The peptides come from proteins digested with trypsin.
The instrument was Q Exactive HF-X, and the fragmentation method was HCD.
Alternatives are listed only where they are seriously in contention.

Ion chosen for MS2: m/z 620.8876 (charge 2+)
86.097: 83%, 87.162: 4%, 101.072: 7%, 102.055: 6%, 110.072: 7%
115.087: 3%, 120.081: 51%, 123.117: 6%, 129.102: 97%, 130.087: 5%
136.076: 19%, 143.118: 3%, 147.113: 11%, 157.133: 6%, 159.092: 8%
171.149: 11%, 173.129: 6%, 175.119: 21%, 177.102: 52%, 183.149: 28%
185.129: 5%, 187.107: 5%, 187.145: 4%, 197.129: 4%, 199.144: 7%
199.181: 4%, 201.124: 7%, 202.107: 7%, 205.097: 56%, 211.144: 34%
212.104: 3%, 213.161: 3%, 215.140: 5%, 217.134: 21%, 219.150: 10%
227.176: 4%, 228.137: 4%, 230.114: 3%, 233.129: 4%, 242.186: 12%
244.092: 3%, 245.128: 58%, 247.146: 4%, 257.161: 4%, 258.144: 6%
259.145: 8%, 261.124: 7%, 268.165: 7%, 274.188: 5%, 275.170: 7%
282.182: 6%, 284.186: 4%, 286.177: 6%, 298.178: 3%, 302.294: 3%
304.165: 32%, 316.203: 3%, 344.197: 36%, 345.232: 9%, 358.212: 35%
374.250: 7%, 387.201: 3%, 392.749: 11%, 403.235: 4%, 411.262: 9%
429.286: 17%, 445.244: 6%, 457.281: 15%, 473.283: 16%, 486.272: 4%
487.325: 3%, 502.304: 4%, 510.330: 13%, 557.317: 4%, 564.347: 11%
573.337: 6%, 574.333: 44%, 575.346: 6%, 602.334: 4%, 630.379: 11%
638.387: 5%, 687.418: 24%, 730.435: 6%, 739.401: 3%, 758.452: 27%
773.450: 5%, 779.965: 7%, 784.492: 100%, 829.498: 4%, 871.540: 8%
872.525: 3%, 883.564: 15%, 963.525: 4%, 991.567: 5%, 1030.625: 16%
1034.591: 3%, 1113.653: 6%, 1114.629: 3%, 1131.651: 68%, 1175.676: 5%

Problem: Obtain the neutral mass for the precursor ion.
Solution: 1239.761 Da; that is (m/z − 1.00728) times 2.

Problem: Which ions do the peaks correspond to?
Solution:
y(1)	147.113
y(2)	275.170
y(4)	487.325
y(7)	784.492
y(7)^2	392.749
y(8)	883.564
y(9)	1030.625
y(10)^2	564.347
b(2)	211.144
b(3)	358.212
b(4)	457.281
y(1)-H2O	129.102
y(1)-NH3	130.087
y(2)-H2O	257.161
y(2)-NH3	258.144
a(2)	183.149
a(4)	429.286
internal PIS	298.178
internal PFV	344.197
internal PISL	411.262
internal PISLV	510.330
internal PISLVQ	638.387
imm. L/I	86.097
imm. Q	101.072
imm. F	120.081

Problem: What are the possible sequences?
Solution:
1) LPFVPISLVQK, almost certain, 99%
Probably mixed in: GFVVSLKPYLALTQAVR (3+, m/z 621.37): y(1) 175.119, b(2) 205.097, y(2) 274.188, b(3) 304.165, b(4) 403.235, y(4) 473.283, y(5) 574.333, y(6) 687.418, y(7) 758.452, y(8) 871.540, b(9) 991.567, y(10) 1131.651, b(11) 1175.676